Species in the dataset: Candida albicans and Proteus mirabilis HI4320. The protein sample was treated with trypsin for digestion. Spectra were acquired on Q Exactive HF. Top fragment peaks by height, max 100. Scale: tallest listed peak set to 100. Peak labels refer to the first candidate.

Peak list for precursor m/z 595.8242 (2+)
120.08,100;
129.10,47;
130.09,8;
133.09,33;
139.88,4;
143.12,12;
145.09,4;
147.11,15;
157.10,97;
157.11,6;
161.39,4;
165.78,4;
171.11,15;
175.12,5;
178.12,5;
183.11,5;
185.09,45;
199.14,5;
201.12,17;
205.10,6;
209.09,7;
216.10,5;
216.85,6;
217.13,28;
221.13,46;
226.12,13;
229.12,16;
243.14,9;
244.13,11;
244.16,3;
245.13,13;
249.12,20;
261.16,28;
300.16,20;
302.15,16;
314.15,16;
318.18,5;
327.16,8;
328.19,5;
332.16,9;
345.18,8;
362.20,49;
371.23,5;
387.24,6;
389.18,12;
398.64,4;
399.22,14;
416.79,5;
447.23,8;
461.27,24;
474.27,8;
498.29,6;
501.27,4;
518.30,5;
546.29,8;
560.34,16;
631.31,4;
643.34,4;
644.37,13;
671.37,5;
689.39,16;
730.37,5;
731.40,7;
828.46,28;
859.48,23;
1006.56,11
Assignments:
147.11  y1 +K
261.16  y2 +N
362.20  y3 +T
461.27  y4 +V
560.34  y5 +V
689.39  y6 +E
859.48  y8 +GI
1006.56  y9 +F
185.09  b2 +SP
332.16  b3 +F
389.18  b4 +G
631.31  b6 +IE
730.37  b7 +V
129.10  y1-H2O
130.09  y1-NH3
244.13  y2-NH3
345.18  y3-NH3
671.37  y6-H2O
314.15  b3-H2O
157.10  a2
143.12  int. GI-CO
171.11  int. GI
183.11  int. VT-H2O
199.14  int. VV
201.12  int. VT
205.10  int. FG
216.10  int. TN
217.13  int. PF-CO
229.12  int. EV
245.13  int. PF
300.16  int. GIE
302.15  int. PFG
318.18  int. FGI
328.19  int. EVV
399.22  int. GIEV
447.23  int. FGIE
643.34  int. PFGIEV
120.08  immonium F
Candidate sequences: {"SPFGIEVVTNK": 0.99}
Modified residues: none; Molecular formula: C54H87N13O17; Precursor mass error: -0.4 ppm; Bond coverage: 9 of 10; Taxon: Proteus mirabilis; Residues whose order the peaks leave open: S1-P2